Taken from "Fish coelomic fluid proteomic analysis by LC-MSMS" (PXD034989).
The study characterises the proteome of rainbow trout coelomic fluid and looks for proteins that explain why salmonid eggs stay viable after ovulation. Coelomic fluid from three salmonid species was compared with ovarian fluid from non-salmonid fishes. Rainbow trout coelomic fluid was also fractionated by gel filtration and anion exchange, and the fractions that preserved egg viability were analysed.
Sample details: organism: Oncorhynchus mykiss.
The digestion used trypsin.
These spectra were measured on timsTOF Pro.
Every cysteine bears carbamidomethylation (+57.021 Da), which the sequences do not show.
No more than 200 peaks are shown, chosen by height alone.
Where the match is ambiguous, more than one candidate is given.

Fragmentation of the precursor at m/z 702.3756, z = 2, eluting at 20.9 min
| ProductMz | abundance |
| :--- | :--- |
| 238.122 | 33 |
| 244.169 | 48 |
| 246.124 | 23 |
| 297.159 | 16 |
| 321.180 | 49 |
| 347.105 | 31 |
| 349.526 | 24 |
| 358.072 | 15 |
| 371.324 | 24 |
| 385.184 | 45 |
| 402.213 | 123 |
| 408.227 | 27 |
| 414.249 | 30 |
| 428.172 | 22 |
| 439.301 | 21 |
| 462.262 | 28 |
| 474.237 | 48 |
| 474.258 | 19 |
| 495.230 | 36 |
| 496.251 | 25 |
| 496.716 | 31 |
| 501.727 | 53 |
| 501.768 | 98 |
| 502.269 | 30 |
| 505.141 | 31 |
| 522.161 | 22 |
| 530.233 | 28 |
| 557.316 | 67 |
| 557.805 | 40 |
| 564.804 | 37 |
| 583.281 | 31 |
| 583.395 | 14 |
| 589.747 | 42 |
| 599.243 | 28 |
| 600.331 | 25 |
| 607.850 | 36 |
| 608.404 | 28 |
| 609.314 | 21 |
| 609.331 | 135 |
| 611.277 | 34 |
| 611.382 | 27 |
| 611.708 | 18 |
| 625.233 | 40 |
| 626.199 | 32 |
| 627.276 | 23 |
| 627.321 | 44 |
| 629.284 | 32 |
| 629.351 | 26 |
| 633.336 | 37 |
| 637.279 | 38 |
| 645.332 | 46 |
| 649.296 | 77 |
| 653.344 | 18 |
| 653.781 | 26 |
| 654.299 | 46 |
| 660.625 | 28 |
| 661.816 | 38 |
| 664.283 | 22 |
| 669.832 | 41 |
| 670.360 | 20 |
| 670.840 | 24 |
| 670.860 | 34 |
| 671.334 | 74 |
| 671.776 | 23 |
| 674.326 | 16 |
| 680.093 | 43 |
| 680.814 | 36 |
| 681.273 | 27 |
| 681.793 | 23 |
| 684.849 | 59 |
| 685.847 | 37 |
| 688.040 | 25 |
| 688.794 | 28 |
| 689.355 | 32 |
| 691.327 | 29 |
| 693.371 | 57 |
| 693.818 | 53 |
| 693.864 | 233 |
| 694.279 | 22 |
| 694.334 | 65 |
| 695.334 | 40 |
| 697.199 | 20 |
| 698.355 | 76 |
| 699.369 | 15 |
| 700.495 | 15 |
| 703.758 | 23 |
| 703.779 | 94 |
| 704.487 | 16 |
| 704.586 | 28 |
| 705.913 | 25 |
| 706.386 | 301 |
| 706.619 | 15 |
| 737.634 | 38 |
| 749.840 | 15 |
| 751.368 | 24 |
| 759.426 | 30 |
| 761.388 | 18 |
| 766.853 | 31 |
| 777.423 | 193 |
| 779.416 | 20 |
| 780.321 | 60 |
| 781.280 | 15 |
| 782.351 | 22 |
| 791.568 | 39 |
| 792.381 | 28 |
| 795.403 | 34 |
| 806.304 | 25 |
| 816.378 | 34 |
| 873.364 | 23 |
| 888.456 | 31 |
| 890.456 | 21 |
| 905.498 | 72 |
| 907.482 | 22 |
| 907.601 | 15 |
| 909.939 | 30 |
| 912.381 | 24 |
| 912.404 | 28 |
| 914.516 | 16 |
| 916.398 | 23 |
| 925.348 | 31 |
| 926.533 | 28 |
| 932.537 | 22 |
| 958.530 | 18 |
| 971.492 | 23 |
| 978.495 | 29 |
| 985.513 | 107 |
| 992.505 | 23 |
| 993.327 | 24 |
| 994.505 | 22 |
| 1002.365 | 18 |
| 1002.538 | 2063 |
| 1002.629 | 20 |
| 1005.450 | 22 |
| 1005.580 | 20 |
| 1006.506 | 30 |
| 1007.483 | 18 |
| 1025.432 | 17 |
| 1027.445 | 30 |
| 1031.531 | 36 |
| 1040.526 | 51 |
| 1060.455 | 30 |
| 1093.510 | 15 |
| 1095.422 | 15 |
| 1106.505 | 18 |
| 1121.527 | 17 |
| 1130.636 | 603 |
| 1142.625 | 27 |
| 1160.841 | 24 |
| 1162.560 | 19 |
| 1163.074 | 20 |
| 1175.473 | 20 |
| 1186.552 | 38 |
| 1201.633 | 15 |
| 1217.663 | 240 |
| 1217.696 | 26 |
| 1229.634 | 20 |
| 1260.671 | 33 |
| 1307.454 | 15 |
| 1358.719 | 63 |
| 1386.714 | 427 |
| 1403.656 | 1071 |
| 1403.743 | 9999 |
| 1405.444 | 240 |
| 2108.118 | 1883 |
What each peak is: 496.251: y4+, 609.331: y5+ +I, 706.386: y6+ +P, 777.423: y7+ +A, 1002.538: y9+ +PQ, 501.768: y9++, 1130.636: y10+ +K, 1217.663: y11+ +S, 402.213: b3+ +WSK, 627.321: b5+ +PQ, 698.355: b6+ +A, 1229.634: b11+, 689.355: y6-NH3+, 888.456: y8-NH3+, 985.513: y9-NH3+, 600.331: y11-H2O++, 385.184: b3-NH3+, 609.314: b5-H2O+, 246.124: a2+, 1201.633: a11+, 693.371: parent-H2O++, 693.864: parent-NH3++, 1403.743: parent+, 502.269: y9++ 13C
Rank 1: WSKPQAPITGYR
Probability correct: 0.99
Chemical formula: C65H98N18O17 | Theoretical neutral mass: 1402.7357 Da | Measured neutral mass: 1402.737 Da